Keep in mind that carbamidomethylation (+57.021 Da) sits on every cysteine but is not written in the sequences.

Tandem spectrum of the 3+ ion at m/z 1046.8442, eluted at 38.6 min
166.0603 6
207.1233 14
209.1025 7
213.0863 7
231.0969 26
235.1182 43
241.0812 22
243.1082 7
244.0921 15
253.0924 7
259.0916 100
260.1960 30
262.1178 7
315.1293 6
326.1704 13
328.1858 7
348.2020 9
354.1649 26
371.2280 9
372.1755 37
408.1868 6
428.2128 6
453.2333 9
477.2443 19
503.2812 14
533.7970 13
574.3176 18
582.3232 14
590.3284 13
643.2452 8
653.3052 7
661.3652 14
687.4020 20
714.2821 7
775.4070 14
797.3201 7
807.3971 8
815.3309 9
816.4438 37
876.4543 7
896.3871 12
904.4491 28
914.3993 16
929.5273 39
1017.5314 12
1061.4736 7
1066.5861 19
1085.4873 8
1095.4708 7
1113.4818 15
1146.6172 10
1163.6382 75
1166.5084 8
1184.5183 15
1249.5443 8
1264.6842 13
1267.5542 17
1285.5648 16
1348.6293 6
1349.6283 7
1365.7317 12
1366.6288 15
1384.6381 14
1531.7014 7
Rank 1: EEIVDQFDHATVFNQTTPHIELANELK
Confidence: firm
Runners-up: none
Modified residues: none
Chemical formula: C139H212N36O47
Theoretical neutral mass: 3137.5306 Da
Precursor mass error: -6.3 ppm
Cleavages seen: 17 of 26
Protein: 6-carboxy-5,6,7,8-tetrahydropterin synthase (Fjoh_0596, A5FME1)
Taxon: Flavobacterium johnsoniae
Assignments:
mz,ion
260.1960,y2
503.2812,y4
574.3176,y5
687.4020,y6
816.4438,y7
929.5273,y8
1066.5861,y9
533.7970,y9++
1163.6382,y10
582.3232,y10++
1264.6842,y11
1365.7317,y12
259.0916,b2
372.1755,b3
1113.4818,b9
1184.5183,b10
1285.5648,b11
1384.6381,b12
1531.7014,b13
371.2280,y3-H2O
1146.6172,y10-NH3
241.0812,b2-H2O
354.1649,b3-H2O
453.2333,b4-H2O
1095.4708,b9-H2O
1166.5084,b10-H2O
1267.5542,b11-H2O
1366.6288,b12-H2O
231.0969,a2
1085.4873,a9
207.1233,int PH-CO
209.1025,int HA
235.1182,int PH
243.1082,int NQ
244.0921,int DQ
253.0924,int DH
262.1178,int FN
315.1293,int ANE
328.1858,int IVD
348.2020,int PHI
428.2128,int QTTP
477.2443,int PHIE
590.3284,int PHIEL
661.3652,int PHIELA

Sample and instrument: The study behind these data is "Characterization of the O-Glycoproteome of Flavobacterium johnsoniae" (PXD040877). Species sampled: Flavobacterium johnsoniae UW101. Sample details: strain: UW101; material: soluble fraction; extract: SDS-PAGE gel bands, trypsin digest. Proteins were proteolysed with trypsin. MS/MS acquired on Orbitrap Fusion Lumos.